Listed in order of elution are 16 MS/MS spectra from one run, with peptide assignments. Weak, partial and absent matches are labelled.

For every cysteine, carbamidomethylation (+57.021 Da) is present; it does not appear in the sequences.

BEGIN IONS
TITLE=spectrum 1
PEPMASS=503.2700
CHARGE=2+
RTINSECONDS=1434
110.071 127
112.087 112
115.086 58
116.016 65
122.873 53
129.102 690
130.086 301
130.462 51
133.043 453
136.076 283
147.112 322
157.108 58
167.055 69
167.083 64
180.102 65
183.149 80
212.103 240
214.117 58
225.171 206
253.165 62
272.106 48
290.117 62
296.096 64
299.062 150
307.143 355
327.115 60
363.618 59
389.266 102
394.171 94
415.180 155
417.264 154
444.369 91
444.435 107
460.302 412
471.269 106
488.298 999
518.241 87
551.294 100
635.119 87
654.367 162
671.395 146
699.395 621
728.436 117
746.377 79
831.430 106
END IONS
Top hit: RIFAPNCK (0.99)
Order taken from the database: R1-F3, P5-N6
Labelled peaks:
mz,ion
112.087,Imm-R-NH3
129.102,y1-H2O
130.086,y1-NH3
133.043,Imm-C(cam)
147.112,y1
253.165,b2-NH3
290.117,y2-NH3
307.143,y2
389.266,a3
417.264,b3
460.302,a4
471.269,b4-NH3
488.298,b4
518.241,y4
671.395,a6
699.395,b6

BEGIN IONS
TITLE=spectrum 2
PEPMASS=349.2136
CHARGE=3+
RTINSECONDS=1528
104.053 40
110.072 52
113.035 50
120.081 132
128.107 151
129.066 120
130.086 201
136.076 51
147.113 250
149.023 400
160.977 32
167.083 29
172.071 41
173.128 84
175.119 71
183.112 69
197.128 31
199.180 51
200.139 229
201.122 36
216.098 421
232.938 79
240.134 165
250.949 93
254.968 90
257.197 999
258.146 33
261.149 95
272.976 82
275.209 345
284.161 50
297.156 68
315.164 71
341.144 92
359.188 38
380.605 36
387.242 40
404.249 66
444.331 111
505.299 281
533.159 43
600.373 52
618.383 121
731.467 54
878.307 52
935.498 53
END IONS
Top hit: VTNLLTEKK (0.99)
From protein: ATP-dependent zinc metalloprotease FtsH (ftsH, A0A0B7GPU4)
Position in protein: 610-618
Order taken from the database: V1-T2
Labelled peaks:
mz,ion
130.086,y1-NH3
147.113,y1
173.128,a2
183.112,b2-H2O
201.122,b2
257.197,y2-H2O
275.209,y2
297.156,b3-H2O
315.164,b3
404.249,y3
505.299,y4
600.373,y5-H2O
618.383,y5
731.467,y6

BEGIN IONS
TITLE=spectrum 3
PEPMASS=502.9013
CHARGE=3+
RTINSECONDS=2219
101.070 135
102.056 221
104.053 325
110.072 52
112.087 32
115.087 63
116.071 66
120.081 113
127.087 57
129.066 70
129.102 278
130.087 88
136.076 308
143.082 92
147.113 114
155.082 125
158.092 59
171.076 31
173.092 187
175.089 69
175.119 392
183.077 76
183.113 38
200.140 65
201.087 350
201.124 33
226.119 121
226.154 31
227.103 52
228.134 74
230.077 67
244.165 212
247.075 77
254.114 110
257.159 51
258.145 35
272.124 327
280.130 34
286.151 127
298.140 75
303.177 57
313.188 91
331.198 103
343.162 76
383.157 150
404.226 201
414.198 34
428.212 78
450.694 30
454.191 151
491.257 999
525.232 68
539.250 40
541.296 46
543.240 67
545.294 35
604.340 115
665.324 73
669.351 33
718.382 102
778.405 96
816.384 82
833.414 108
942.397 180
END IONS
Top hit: EAAEAAMDNISTQR (0.99)
From protein: Nucleic acid-binding protein (FUT82_13300, A0A0B7GRU6)
Position in protein: 77-90
Order taken from the database: E1-A2, E4-A6
Labelled peaks:
mz,ion
101.070,Imm-Q
102.056,a1
104.053,Imm-M
112.087,Imm-R-NH3
115.087,int(AA-CO)
143.082,int(AA)
158.092,y1-NH3
173.092,a2
175.119,y1
183.077,b2-H2O
183.113,int(IS-H2O)
200.140,int(NI-CO)
201.087,b2
201.124,int(IS)
228.134,int(NI)
230.077,int(DN)
247.075,int(MD)
254.114,b3-H2O
272.124,b3
286.151,y2-NH3
303.177,y2
343.162,int(DNI)
383.157,b4-H2O
404.226,y3
454.191,b5-H2O
491.257,y4
525.232,b6-H2O
543.240,b6
604.340,y5
718.382,y6
816.384,y7-NH3
833.414,y7
Another precursor seems to contribute: SPKDIQYMDVSPK [z=3] - y1 147.113, y2 244.165, b3 313.188, y3 331.198, b4 428.212, b5 541.296, y5 545.294

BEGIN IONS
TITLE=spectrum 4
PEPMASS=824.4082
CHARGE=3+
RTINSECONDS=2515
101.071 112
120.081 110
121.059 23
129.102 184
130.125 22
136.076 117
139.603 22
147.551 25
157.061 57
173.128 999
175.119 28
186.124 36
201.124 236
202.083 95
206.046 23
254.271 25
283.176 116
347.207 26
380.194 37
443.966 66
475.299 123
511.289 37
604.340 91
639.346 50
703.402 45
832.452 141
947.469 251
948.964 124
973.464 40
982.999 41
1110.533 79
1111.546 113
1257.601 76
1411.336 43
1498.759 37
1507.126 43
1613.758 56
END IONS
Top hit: TVNSSSPGKDIQFYDEVETARK (0.90)
From protein: NAD nucleotidase (nadN, A0AAE6ISJ6)
Position in protein: 189-210
Order taken from the database: T1-V2, N3-K9, I11-Q12, T19-K22
Labelled peaks:
mz,ion
101.071,Imm-Q
120.081,Imm-F
129.102,y1-H2O
136.076,Imm-Y
173.128,a2
186.124,int(GK)
201.124,b2
202.083,int(NS)
283.176,int(PGK)
475.299,y4
511.289,int(PGKDI)
604.340,y5
639.346,int(PGKDIQ)
703.402,y6
832.452,y7
947.469,y8
973.464,b10
982.999,y17-H2O²⁺
1110.533,y9
1257.601,y10
1498.759,y12
1613.758,y13

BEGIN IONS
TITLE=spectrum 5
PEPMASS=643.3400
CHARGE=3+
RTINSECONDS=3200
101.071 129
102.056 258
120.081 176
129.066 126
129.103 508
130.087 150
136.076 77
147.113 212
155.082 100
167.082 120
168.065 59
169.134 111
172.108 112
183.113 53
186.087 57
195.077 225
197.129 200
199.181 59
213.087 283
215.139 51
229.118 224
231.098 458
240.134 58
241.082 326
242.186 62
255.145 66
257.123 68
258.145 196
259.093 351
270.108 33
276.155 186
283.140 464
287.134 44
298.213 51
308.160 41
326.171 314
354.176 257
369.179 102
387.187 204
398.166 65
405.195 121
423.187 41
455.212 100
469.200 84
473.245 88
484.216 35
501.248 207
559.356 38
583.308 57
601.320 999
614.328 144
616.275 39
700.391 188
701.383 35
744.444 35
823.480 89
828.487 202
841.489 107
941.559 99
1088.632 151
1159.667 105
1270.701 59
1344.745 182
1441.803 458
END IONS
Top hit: EEIDPGQAFIKVPVEEK (0.99)
From protein: CoA-transferase subunit beta (gctB, A0A0B7GUQ3)
Position in protein: 250-266
Order taken from the database: I3-D4, G6-Q7, P13-V14
Labelled peaks:
mz,ion
101.071,Imm-Q
102.056,a1
120.081,Imm-F
129.103,y1-H2O
130.087,y1-NH3
147.113,y1
155.082,int(PG)
169.134,int(VP-CO)
186.087,int(GQ)
197.129,int(VP)
213.087,int(DP)
229.118,int(ID)
231.098,a2
241.082,b2-H2O
242.186,int(IK)
257.123,int(GQA)
258.145,y2-H2O
259.093,b2
270.108,int(DPG)
276.155,y2
283.140,int(PGQ)
326.171,int(IDP)
354.176,int(PGQA)
387.187,y3-H2O
398.166,int(DPGQ)
405.195,y3
455.212,int(EIDP)
469.200,b4-H2O
501.248,int(PGQAF)
583.308,y5-H2O
601.320,y5
614.328,int(PGQAFI)
700.391,y6
828.487,y7
941.559,y8
1088.632,y9
1159.667,y10
1270.701,y11-NH3
1344.745,y12
1441.803,y13

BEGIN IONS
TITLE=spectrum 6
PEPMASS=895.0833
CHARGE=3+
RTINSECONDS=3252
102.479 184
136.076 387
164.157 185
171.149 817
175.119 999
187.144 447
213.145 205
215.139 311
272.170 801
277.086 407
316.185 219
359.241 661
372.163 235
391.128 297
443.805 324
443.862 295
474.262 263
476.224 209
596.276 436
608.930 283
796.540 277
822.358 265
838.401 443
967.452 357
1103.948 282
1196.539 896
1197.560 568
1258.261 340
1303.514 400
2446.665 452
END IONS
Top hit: M[Oxidation]ENINANINTNEITQENYSDALR (0.90)
From protein: CheR methyltransferase, SAM binding domain protein (cheR, A0A0B7GXL6)
Position in protein: 1-23
Order taken from the database: M1-E2, I4-I13, T14-Q15, N17-S19, A21-L22
Labelled peaks:
mz,ion
136.076,Imm-Y
175.119,y1
277.086,b2
359.241,y3
391.128,b3
474.262,y4
838.401,y7
967.452,y8
1196.539,y10

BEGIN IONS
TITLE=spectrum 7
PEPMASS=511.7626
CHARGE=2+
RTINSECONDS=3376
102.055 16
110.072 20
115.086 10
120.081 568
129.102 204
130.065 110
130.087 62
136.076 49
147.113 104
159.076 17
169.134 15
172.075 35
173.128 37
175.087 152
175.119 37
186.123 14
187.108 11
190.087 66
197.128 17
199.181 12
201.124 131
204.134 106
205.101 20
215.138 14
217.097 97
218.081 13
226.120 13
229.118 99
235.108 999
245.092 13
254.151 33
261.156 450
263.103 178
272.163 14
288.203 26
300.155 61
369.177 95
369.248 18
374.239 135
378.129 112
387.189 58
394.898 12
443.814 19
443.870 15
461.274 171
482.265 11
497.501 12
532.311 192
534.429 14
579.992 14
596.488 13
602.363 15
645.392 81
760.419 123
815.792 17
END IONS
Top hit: DFDLASIGGK (0.99)
Order taken from the database: D1-F2
Labelled peaks:
mz,ion
120.081,Imm-F
129.102,y1-H2O
130.087,y1-NH3
147.113,y1
159.076,int(AS)
173.128,int(SI-CO)
186.123,y2-H2O
187.108,y2-NH3
201.124,int(SI)
204.134,y2
229.118,int(DL)
235.108,a2
245.092,b2-H2O
254.151,int(LAS-H2O)
261.156,y3
263.103,b2
272.163,int(LAS)
300.155,int(DLA)
374.239,y4
378.129,b3
387.189,int(DLAS)
461.274,y5
532.311,y6
645.392,y7
760.419,y8

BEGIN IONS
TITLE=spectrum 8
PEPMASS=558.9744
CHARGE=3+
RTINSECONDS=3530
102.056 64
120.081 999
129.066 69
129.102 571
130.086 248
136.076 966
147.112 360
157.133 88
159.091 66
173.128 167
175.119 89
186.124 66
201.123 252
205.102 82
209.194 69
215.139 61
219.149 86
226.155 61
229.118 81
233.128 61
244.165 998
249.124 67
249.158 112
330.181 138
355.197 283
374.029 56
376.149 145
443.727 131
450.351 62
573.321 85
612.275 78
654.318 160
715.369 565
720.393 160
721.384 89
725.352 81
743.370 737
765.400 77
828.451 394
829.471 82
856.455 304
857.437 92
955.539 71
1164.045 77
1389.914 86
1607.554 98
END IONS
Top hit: ARDELSAIVFTVEPK (0.90)
Order taken from the database: A1-A7, T11-E13
Labelled peaks:
mz,ion
102.056,Imm-E
120.081,Imm-F
129.102,y1-H2O
130.086,y1-NH3
147.112,y1
173.128,int(LS-CO)
201.123,int(LS)
226.155,y2-H2O
229.118,int(VE)
244.165,y2
249.124,int(FT)
355.197,y3-H2O
573.321,y5
654.318,b6-H2O
715.369,a7
720.393,y6
725.352,b7-H2O
743.370,b7
856.455,b8

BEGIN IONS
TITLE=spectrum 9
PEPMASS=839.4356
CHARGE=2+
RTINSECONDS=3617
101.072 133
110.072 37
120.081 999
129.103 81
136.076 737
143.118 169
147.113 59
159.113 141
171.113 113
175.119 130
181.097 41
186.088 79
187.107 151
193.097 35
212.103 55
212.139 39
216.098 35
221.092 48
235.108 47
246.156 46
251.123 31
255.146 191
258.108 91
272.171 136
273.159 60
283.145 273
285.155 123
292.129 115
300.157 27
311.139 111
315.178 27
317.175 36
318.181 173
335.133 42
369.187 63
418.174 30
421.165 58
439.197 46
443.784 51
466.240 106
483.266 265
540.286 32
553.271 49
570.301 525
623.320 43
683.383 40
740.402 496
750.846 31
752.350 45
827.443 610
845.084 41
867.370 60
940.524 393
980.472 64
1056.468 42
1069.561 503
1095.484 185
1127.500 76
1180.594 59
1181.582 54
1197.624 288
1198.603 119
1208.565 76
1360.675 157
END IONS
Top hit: GIFYQELSGISPNPR (0.99)
From protein: Iron-containing alcohol dehydrogenase (bdhA, A0A0B7GZQ6)
Position in protein: 59-73
Order taken from the database: G1-I2, P12-N13
Labelled peaks:
mz,ion
101.072,Imm-Q
120.081,Imm-F
136.076,Imm-Y
143.118,a2
171.113,b2
175.119,y1
212.103,int(PN)
255.146,y2-NH3
258.108,int(QE)
272.171,y2
283.145,int(FY-CO)
292.129,int(YQ)
311.139,int(FY)
318.181,b3
369.187,y3-NH3
439.197,int(FYQ)
466.240,y4-NH3
483.266,y4
553.271,y5-NH3
570.301,y5
683.383,y6
740.402,y7
827.443,y8
940.524,y9
1069.561,y10
1180.594,y11-NH3
1197.624,y11
1360.675,y12

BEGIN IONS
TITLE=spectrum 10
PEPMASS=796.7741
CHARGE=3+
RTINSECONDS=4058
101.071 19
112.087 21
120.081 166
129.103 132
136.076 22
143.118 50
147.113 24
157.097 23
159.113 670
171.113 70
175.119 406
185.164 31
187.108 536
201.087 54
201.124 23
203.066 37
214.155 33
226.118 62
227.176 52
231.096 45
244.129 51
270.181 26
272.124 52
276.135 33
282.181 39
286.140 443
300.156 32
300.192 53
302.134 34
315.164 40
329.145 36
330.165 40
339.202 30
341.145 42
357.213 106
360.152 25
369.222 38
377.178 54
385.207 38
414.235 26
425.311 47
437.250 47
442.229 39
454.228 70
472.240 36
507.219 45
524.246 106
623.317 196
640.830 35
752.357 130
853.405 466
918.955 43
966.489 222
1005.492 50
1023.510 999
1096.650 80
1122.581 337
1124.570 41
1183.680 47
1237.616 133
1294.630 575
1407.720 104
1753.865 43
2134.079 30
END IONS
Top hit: GVDKVIIAGGDVDTFEEAIKALK (0.60)
Labelled peaks:
mz,ion
120.081,Imm-F
129.103,a2
147.113,y1
157.097,b2
244.129,a3
272.124,b3
Another precursor seems to contribute: SVLGDVGITEVFSDR [z=2] - y1 175.119, b2 187.108, b3 300.192, b4 357.213, y3 377.178, b5 472.240, y4 524.246, y5 623.317, y6 752.357, y7 853.405, y8 966.489, y9 1023.510, y10 1122.581, y12 1294.630, y13 1407.720

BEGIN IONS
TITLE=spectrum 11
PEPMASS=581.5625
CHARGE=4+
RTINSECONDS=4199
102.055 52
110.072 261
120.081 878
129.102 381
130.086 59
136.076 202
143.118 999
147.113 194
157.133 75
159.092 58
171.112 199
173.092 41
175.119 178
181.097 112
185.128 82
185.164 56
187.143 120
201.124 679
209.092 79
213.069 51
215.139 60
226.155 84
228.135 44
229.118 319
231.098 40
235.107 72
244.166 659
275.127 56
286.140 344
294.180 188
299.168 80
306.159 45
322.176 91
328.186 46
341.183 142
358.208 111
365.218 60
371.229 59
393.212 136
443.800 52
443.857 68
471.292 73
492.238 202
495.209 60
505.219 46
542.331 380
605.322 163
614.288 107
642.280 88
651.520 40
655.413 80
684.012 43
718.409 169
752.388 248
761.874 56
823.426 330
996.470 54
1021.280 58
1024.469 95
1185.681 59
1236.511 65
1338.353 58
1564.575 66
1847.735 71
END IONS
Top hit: GIDLVFGYHHPDLGFLAINPK (0.90)
From protein: Uncharacterized protein (FUT82_10540, A0A0B7GX27)
Position in protein: 98-118
Order taken from the database: G1-I2, L4-F15
Labelled peaks:
mz,ion
110.072,Imm-H
120.081,Imm-F
129.102,y1-H2O
130.086,y1-NH3
136.076,Imm-Y
143.118,a2
147.113,y1
157.133,int(LA-CO)
171.112,b2
185.128,int(LA)
201.124,int(ID-CO)
226.155,y2-H2O
228.135,int(IN)
229.118,int(ID)
244.166,y2
275.127,int(HH)
286.140,b3
328.186,int(DLV)
341.183,y3-NH3
358.208,y3
471.292,y4
495.209,int(GYHH)
505.219,int(FGYH)
542.331,y5
655.413,y6

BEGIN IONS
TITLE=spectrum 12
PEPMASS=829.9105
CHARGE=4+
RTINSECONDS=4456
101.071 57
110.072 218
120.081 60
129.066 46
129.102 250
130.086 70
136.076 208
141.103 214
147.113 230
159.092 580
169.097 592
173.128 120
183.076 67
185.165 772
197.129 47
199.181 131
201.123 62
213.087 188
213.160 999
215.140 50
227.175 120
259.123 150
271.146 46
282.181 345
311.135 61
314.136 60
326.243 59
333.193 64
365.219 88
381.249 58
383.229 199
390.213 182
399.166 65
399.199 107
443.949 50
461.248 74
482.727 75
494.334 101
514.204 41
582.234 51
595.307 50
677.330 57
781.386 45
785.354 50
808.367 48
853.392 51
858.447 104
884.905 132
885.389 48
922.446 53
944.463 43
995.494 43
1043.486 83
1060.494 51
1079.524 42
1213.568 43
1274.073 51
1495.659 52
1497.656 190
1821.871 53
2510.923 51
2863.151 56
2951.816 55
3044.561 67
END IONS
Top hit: VLIPAITPDWNSLEAQAGYSMHSGGM[Oxidation]LAGWK (0.85)
From protein: NAD(P)-dependent alcohol dehydrogenase (adh, A0A0B7H1Q9)
Position in protein: 81-111
Order taken from the database: V1-L2, P4-A5, I6-A17, G18-H22, S23-L27
Labelled peaks:
mz,ion
101.071,Imm-Q
110.072,Imm-H
129.066,int(AG)
129.102,y1-H2O
130.086,y1-NH3
136.076,Imm-Y
141.103,int(PA-CO)
147.113,y1
159.092,Imm-W
169.097,int(PA)
173.128,int(SL-CO)
185.165,a2
197.129,int(IT-H2O)
199.181,int(LI-CO)
201.123,int(SL)
213.087,int(PD)
213.160,b2
215.140,int(IT)
227.175,int(LI)
282.181,int(IPA)
314.136,int(TPD)
326.243,b3
333.193,y2
383.229,int(PAIT)
390.213,y3
399.166,int(PDW)
461.248,y4
494.334,b5
595.307,int(PAITPD)
858.447,y9-CH4SO
922.446,y9
1497.656,y14

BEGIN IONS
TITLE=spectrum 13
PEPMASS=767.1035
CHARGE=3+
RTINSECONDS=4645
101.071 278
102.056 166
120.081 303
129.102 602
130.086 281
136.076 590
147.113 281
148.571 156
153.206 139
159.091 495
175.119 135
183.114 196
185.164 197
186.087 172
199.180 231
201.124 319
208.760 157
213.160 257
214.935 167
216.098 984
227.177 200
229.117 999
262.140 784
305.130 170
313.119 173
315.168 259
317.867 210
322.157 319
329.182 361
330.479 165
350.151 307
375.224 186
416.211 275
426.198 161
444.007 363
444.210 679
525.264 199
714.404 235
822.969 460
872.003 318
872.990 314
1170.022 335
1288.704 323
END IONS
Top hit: IDSQIVIIEAIARYPELIDK (0.90)
Order taken from the database: I1-D2, S3-Q4, V6-Y14, P15-L17
Labelled peaks:
mz,ion
101.071,Imm-Q
102.056,Imm-E
129.102,y1-H2O
130.086,y1-NH3
136.076,Imm-Y
147.113,y1
201.124,a2
229.117,b2
262.140,y2
329.182,int(SQI)
375.224,y3
416.211,a4
426.198,b4-H2O
444.210,b4
714.404,y6
872.003,y15²⁺

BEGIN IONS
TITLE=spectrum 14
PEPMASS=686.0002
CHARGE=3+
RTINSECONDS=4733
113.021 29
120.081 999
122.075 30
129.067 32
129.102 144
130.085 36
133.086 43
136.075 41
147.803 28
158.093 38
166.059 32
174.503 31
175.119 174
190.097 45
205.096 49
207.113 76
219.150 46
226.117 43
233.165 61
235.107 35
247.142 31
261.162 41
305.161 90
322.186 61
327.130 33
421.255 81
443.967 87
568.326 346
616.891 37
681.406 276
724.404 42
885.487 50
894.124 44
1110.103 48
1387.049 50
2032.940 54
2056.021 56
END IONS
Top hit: DKQSFSFTDDGFLFVFR (0.90)
From protein: Lipoprotein (FUT82_03590, A0A0B7GY65)
Position in protein: 132-148
Order taken from the database: D1-F12
Labelled peaks:
mz,ion
120.081,Imm-F
158.093,y1-NH3
175.119,y1
205.096,int(GF)
207.113,int(SF-CO)
219.150,int(FV-CO)
226.117,b2-H2O
233.165,int(FL-CO)
235.107,int(SF)
247.142,int(FV)
261.162,int(FL)
305.161,y2-NH3
322.186,y2
421.255,y3
568.326,y4
681.406,y5

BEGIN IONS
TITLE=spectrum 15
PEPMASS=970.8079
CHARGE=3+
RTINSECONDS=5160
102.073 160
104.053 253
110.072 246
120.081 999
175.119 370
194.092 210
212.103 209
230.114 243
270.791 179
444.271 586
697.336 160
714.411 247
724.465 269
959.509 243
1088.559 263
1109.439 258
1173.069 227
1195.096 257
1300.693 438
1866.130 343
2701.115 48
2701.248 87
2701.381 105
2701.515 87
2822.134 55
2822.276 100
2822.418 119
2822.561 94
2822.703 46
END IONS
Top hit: QTMFAEFEM[Oxidation]ITHQLVESGTPLTLDR (0.55); QTM[Oxidation]FAEFEMITHQLVESGTPLTLDR (0.35)
From protein: Oligopeptidase F (pepF, A0A0B7GXV6)
Position in protein: 468-492
Labelled peaks (top candidate):
mz,ion
104.053,Imm-M
110.072,Imm-H
120.081,Imm-F
175.119,y1
212.103,b2-H2O
230.114,b2
714.411,y6
959.509,y9
1088.559,y10
1300.693,y12

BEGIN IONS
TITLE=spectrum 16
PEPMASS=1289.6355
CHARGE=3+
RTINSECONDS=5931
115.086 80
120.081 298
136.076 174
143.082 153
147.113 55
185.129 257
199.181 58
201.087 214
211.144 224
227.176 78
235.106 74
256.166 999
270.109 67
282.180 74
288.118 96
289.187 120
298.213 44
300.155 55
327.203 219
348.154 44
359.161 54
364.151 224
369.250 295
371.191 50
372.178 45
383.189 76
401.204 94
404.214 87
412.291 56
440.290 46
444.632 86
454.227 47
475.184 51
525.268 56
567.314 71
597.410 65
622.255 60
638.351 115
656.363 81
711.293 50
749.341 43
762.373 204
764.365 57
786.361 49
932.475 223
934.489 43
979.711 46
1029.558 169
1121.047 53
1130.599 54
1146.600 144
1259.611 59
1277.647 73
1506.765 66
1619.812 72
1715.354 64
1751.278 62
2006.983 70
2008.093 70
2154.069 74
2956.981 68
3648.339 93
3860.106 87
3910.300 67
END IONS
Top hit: AAILADTIAEYAEFFSFGTNDLTQMTLGISRDDAAK (0.90)
From protein: Pyruvate, phosphate dikinase (ppdK, A0A0B7GVS2)
Position in protein: 766-801
Order taken from the database: D6-T7, I8-F15, G18-L22, T23-Q24, T26-L27, G28-I29, S30-D32
Labelled peaks:
mz,ion
115.086,a2
120.081,Imm-F
136.076,Imm-Y
143.082,b2
147.113,y1
185.129,int(AI)
199.181,int(IL-CO)
201.087,int(AE)
227.176,int(IL)
235.106,int(YA)
256.166,b3
270.109,int(ADT-H2O)
288.118,int(ADT)
289.187,y3
298.213,int(AIL)
300.155,int(LAD)
348.154,int(AEF)
364.151,int(AEY)
369.250,b4
401.204,int(LADT)
404.214,y4
412.291,a5
440.290,b5
638.351,b7-H2O
656.363,b7
762.373,y7
932.475,y9
1121.047,y21²⁺
1146.600,y11
1259.611,y23-NH3²⁺
1277.647,y12
1506.765,y14
2006.983,y19
2154.069,y20

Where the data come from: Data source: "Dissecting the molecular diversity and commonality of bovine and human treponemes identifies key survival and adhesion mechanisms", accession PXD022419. Experimental condition: material: cell pellet. Protease: trypsin. Instrument for these spectra: Q Exactive.